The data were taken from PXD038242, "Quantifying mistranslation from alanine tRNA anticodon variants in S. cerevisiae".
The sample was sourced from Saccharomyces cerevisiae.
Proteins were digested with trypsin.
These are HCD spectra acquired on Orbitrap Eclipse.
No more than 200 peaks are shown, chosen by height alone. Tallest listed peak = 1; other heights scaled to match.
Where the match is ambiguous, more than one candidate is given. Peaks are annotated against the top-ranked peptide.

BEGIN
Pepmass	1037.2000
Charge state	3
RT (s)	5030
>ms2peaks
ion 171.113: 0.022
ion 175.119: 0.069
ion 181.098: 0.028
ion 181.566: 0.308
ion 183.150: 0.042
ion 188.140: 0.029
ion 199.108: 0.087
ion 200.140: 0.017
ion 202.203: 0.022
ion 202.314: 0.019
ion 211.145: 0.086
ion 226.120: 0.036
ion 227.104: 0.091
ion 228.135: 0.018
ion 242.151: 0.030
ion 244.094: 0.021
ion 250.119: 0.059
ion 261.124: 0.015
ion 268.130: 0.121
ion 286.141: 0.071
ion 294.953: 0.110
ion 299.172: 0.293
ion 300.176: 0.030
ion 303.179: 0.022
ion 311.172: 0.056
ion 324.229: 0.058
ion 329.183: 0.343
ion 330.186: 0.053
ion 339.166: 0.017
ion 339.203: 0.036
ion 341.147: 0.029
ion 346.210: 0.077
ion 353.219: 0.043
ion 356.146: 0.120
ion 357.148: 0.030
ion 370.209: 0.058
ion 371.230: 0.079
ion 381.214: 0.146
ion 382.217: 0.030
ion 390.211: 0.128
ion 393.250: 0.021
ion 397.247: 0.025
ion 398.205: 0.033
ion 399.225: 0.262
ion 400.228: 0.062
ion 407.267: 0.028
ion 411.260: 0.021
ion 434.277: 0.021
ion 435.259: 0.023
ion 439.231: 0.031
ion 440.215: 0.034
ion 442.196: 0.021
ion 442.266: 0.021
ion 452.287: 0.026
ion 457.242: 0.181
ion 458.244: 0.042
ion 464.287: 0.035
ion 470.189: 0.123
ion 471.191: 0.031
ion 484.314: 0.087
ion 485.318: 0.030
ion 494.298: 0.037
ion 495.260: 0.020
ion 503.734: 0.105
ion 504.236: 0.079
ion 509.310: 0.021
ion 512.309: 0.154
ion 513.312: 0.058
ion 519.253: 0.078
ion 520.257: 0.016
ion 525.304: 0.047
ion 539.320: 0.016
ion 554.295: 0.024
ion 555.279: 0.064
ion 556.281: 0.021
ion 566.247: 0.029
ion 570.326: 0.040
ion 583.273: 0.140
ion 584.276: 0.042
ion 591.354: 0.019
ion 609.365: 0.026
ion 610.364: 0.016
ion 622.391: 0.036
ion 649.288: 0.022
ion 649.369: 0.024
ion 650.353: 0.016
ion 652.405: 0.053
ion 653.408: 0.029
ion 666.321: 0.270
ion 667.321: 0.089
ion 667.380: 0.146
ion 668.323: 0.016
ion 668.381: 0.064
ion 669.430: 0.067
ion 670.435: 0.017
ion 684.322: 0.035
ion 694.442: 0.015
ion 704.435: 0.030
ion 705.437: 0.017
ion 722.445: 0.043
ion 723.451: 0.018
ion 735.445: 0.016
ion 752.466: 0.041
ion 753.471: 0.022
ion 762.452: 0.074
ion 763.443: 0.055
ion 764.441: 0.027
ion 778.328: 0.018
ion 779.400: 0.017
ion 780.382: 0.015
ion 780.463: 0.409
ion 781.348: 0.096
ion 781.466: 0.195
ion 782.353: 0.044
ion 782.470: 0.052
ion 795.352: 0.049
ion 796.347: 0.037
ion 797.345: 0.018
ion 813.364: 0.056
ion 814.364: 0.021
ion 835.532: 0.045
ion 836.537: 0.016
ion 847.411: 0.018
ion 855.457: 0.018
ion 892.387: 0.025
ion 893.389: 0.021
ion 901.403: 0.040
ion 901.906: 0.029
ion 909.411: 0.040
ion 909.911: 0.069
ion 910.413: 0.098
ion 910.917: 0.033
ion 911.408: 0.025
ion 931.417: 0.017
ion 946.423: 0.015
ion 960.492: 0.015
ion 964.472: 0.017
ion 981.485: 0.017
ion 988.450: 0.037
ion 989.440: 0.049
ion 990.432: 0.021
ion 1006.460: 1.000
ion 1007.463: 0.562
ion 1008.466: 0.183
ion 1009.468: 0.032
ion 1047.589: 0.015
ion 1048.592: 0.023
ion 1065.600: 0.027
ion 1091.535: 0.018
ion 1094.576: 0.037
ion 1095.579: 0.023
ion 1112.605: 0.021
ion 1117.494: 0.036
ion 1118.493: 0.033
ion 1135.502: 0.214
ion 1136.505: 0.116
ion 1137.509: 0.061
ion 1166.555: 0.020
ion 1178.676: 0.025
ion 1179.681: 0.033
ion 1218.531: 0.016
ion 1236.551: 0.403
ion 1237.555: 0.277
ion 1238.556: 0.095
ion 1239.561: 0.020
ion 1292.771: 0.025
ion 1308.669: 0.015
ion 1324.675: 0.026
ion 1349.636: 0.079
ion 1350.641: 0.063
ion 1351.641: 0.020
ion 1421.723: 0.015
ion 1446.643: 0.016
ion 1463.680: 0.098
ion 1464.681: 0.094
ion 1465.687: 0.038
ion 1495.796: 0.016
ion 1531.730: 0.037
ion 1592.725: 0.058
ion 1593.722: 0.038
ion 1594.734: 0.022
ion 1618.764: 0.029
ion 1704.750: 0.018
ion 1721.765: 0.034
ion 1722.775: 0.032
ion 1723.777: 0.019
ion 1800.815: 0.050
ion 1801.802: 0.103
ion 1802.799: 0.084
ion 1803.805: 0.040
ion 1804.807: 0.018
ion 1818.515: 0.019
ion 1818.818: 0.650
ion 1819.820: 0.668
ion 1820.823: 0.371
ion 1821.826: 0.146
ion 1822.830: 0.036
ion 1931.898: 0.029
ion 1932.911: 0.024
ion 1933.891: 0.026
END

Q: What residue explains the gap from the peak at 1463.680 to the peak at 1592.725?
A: Gap of 129.045 observed, consistent with residue mass 129.043 for glutamate (E).

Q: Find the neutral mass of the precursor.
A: Multiplying (m/z − 1.00728) by 3 gives a neutral mass of 3108.578 Da.

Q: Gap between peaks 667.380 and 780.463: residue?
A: The spacing comes out at 113.083. That corresponds to leucine or isoleucine (L/I), residue mass 113.084.

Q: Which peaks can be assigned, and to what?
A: internal PT-28 171.113 | y1 175.119 | internal PT-18 181.098 | internal PL-28 183.150 | internal PT 199.108 | internal NL-28 200.140 | internal PL 211.145 | internal QP 226.120 | internal PE 227.104 | internal NL 228.135 | internal AK[Acetyl] 242.151 | internal EN 244.094 | internal PTS-18 268.130 | internal PTS 286.141 | internal K[Acetyl]Q 299.172 | internal K[Acetyl]Q iso1 300.176 | y2 303.179 | b3-18 311.172 | internal PLI 324.229 | b3 329.183 | b3 iso1 330.186 | internal QPL 339.203 | internal PQD 341.147 | internal PEE 356.146 | internal PEE iso1 357.148 | internal AK[Acetyl]Q 370.209 | y3 390.211 | internal IPTS 399.225 | internal IPTS iso1 400.228 | internal SLIP 411.260 | b4-18 439.231 | b4-17 440.215 | internal QPLI 452.287 | b4 457.242 | b4 iso1 458.244 | internal PEEN 470.189 | internal PEEN iso1 471.191 | y8(2+) 503.734 | y8(2+) iso1 504.236 | internal K[Acetyl]QPL 509.310 | internal PTSLI 512.309 | internal PTSLI iso1 513.312 | y4 519.253 | y4 iso1 520.257 | b5 554.295 | internal PEENL 583.273 | internal PEENL iso1 584.276 | internal PLIPTS 609.365 | internal PLIPTS iso1 610.364 | b6-18 649.369 | b6-17 650.353 | y5 666.321 | y5 iso1 667.321 | b6 667.380 | y5 iso2 668.323 | b6 iso1 668.381 | internal PEENLT 684.322 | a7 752.466 | a7 iso1 753.471 | b7-18 762.452 | b7-17 763.443 | b7-17 iso1 764.441 | b7 780.463 | y6 781.348 | b7 iso1 781.466 | y6 iso1 782.353 | b7 iso2 782.470 | y7-17 892.387 | y7-17 iso1 893.389 | y15-17(2+) 901.403 | y15-17(2+) iso1 901.906 | y7 909.411 | y15(2+) 909.911 | y15(2+) iso1 910.413 | y15(2+) iso2 910.917 | y8-18 988.450 | y8-17 989.440 | y8 1006.460 | y8 iso1 1007.463 | y8 iso2 1008.466 | y8 iso3 1009.468 | b10-18 1047.589 | b10 1065.600 | y9-18 1117.494 | y9-18 iso1 1118.493 | y9 1135.502 | y9 iso1 1136.505 | y9 iso2 1137.509 | b11 1178.676 | b11 iso1 1179.681 | y10-18 1218.531 | y10 1236.551 | y10 iso1 1237.555 | y10 iso2 1238.556 | y10 iso3 1239.561 | y11 1349.636 | y11 iso1 1350.641 | y11 iso2 1351.641 | y12-17 1446.643 | y12 1463.680 | y12 iso1 1464.681 | y12 iso2 1465.687 | y13 1592.725 | y13 iso1 1593.722 | y13 iso2 1594.734 | y14-17 1704.750 | y14 1721.765 | y14 iso1 1722.775 | y14 iso2 1723.777 | y15-18 1800.815 | y15-17 1801.802 | y15-17 iso1 1802.799 | y15-17 iso2 1803.805 | y15-17 iso3 1804.807 | y15 1818.818 | y15 iso1 1819.820 | y15 iso2 1820.823 | y15 iso3 1821.826 | y16 1931.898 | y16 iso1 1932.911

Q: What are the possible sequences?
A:
* SAK[Acetyl]QPLIPTSLIPEENLTEPQDFESQR (95%)